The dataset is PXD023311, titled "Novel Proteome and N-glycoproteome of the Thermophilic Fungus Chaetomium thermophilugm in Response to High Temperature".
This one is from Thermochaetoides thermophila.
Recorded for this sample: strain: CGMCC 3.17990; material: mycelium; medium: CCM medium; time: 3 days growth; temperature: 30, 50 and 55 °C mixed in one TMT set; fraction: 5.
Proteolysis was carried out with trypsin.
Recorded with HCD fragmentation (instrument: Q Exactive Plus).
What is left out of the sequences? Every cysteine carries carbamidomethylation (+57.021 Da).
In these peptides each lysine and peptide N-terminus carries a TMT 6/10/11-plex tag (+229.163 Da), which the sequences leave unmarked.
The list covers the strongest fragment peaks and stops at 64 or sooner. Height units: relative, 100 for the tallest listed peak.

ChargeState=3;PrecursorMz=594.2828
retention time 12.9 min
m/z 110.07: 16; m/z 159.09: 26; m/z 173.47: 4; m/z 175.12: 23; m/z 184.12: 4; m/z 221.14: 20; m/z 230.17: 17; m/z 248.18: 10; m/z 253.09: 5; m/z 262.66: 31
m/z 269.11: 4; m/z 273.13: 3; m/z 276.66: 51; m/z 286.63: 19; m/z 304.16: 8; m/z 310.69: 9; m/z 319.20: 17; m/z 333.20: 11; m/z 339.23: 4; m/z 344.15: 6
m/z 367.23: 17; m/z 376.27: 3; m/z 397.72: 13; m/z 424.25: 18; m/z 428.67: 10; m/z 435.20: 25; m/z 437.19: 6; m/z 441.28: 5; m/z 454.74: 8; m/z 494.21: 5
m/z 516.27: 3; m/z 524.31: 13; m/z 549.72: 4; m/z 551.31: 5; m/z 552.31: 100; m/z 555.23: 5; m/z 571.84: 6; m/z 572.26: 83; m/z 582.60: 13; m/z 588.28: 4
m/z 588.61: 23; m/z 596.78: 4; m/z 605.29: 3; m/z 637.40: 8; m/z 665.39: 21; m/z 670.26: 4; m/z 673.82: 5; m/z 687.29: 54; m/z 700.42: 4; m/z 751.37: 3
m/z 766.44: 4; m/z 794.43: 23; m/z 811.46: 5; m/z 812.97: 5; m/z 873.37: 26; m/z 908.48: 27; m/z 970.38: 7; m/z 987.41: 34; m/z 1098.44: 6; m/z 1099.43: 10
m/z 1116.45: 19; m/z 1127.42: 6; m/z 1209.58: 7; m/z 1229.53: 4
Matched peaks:
175.12,y1 +R
304.16,y2 +E
435.20,y3 +M
572.26,y4 +H
286.63,y4²⁺
687.29,y5 +D
344.15,y5²⁺
873.37,y6 +W
437.19,y6²⁺
987.41,y7 +N
494.21,y7²⁺
1116.45,y8 +E
1229.53,y9 +I
367.23,b1 +H
184.12,b1²⁺
424.25,b2 +G
552.31,b3 +Q
276.66,b3²⁺
665.39,b4 +I
333.20,b4²⁺
794.43,b5 +E
397.72,b5²⁺
908.48,b6 +N
454.74,b6²⁺
1209.58,b8 +WD
605.29,b8²⁺
673.82,b9²⁺ +H
555.23,y4-NH3
670.26,y5-NH3
428.67,y6-NH3²⁺
970.38,y7-NH3
1098.44,y8-H2O
1099.43,y8-NH3
549.72,y8-H2O²⁺
596.78,b8-NH3²⁺
339.23,a1
524.31,a3
637.40,a4
766.44,a5
588.28,prec-H2O³⁺
588.61,prec-NH3³⁺
253.09,int. DH
269.11,int. HM
110.07,Imm-H
159.09,Imm-W
230.17,intact tag
Peptide call: HGQIENWDHMER
How sure: 0.99
Mods: only the fixed ones; Calculated mass: 1779.8314 Da; Bonds covered: 11 of 11; Residues the ladder does not order: none